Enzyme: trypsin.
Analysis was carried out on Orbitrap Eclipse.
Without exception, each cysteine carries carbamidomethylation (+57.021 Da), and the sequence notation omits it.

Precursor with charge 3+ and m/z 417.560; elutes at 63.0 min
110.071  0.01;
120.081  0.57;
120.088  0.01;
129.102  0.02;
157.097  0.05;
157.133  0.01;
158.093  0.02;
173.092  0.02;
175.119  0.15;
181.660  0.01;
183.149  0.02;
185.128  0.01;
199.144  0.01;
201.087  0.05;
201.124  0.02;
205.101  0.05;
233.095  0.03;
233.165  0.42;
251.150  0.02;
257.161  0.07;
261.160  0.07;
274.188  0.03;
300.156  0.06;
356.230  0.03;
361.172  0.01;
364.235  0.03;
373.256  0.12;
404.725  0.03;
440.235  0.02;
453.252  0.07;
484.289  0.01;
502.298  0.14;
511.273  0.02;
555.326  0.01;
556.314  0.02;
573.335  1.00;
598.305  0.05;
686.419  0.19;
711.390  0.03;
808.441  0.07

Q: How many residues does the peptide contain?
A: Peptide length = 12 residues.

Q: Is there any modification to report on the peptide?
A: None.

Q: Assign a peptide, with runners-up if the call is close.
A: TMIPPLSAAGHR
Certainty: secure, 99%
Alternatives: none in contention

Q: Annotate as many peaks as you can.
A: 110.071 is immonium H, 158.093 is y1-NH3+, 175.119 is y1+, 205.101 is a2+, 233.095 is b2+, 404.725 is y8++, 440.235 is y4+, 453.252 is y9++, 511.273 is y5+, 598.305 is y6+, 711.390 is y7+, 808.441 is y8+
Likely co-fragmented peptide: FLAEVVR, charge 2, m/z 417.25; its peaks: 261.160 is b2+, 274.188 is y2+, 373.256 is y3+, 502.298 is y4+, 573.335 is y5+, 686.419 is y6+